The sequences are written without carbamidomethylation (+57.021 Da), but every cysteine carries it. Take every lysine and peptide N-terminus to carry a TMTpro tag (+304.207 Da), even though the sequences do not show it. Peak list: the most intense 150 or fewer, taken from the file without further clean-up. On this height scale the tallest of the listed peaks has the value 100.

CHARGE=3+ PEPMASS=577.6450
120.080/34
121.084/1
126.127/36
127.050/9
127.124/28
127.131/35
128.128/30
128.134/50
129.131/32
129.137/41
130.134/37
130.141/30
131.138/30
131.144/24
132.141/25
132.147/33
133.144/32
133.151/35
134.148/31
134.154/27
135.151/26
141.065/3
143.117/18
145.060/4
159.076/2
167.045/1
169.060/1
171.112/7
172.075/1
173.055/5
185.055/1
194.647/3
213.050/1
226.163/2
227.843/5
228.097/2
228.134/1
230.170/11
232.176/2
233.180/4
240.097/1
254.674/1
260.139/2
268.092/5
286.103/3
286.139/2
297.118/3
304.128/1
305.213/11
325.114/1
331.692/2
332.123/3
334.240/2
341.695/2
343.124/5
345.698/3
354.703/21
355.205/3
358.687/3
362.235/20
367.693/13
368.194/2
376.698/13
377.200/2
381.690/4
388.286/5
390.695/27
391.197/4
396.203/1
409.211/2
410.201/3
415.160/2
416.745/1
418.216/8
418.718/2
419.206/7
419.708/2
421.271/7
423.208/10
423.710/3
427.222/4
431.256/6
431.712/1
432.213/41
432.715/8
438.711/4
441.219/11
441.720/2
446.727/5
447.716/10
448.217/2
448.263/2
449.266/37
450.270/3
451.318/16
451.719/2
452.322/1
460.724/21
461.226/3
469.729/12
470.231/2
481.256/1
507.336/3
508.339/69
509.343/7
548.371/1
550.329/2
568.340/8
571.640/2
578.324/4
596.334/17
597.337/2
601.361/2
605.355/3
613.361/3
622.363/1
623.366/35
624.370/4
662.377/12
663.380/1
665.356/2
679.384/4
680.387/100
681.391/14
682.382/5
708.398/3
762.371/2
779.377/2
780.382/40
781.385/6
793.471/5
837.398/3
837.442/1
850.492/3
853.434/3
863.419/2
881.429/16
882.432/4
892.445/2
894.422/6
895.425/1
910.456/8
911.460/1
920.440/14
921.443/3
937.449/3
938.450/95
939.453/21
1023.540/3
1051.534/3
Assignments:
  451.318 y(1)+ +K
  226.163 y(1)++
  508.339 y(2)+ +G
  254.674 y(2)++
  623.366 y(3)+ +D
  680.387 y(4)+ +G
  793.471 y(5)+ +L
  850.492 y(6)+ +G
  362.235 b(1)+ +G
  449.266 b(2)+ +S
  596.334 b(3)+ +F
  665.356 b(4)+ +S(-18.01)
  780.382 b(5)+ +D
  881.429 b(6)+ +T
  938.450 b(7)+ +G
  1051.534 b(8)+ +L
  605.355 y(3)-H2O+
  662.377 y(4)-H2O+
  331.692 y(4)-H2O++
  416.745 y(6)-H2O++
  431.256 b(2)-H2O+
  762.371 b(5)-H2O+
  863.419 b(6)-H2O+
  920.440 b(7)-H2O+
  334.240 a(1)+
  421.271 a(2)+
  568.340 a(3)+
  853.434 a(6)+
  910.456 a(7)+
  1023.540 a(8)+
  571.640 prec-H2O+++
  141.065 int(TG-H2O)
  143.117 int(GL-CO)
  145.060 int(GD-CO)
  159.076 int(TG)
  167.045 int(S(-18.01)D-H2O)
  171.112 int(GL)
  173.055 int(GD)
  185.055 int(S(-18.01)D)
  228.134 int(GLG)
  268.092 int(S(-18.01)DT-H2O)
  286.103 int(S(-18.01)DT)
  286.139 int(LGD)
  304.128 int(SFS(-18.01))
  332.123 int(FS(-18.01)D)
  343.124 int(S(-18.01)DTG)
  120.080 Imm-F
  305.213 tag ion
  126.127 reporter ion
  127.124 reporter ion
  127.131 reporter ion
  128.128 reporter ion
  128.134 reporter ion
  129.131 reporter ion
  129.137 reporter ion
  130.134 reporter ion
  130.141 reporter ion
  131.138 reporter ion
  131.144 reporter ion
  132.141 reporter ion
  132.147 reporter ion
  133.144 reporter ion
  133.151 reporter ion
  134.148 reporter ion
  134.154 reporter ion
  135.151 reporter ion
  121.084 Imm-F M+1
  450.270 b(2)+ M+1
  452.322 y(1)+ M+1
  509.343 y(2)+ M+1
  597.337 b(3)+ M+1
  624.370 y(3)+ M+1
  663.380 y(4)-H2O+ M+1
  681.391 y(4)+ M+1
  781.385 b(5)+ M+1
  882.432 b(6)+ M+1
  911.460 a(7)+ M+1
  921.443 b(7)-H2O+ M+1
  939.453 b(7)+ M+1
Candidates, best first:
1. GSFS(-18.01)DTGLGDGK 85%
Calculated mass: 1729.9132 Da
Error: -0.0 ppm
Bond coverage: 11 of 11
Source protein: Thyroid hormone receptor-associated protein 3 (THRAP3, Q9Y2W1)
Location: 376-387
Species: Homo sapiens
Neutral mass: 1729.913 Da
Order not fixed by the main ion series: none

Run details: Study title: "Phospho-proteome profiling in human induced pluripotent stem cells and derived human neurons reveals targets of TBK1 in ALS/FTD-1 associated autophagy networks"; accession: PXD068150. The sample analysed here came from Homo sapiens. Recorded for this sample: method: TMTpro 18-plex, Orbitrap HCD MS2. The proteins had been digested by trypsin. MS/MS fragmentation: HCD.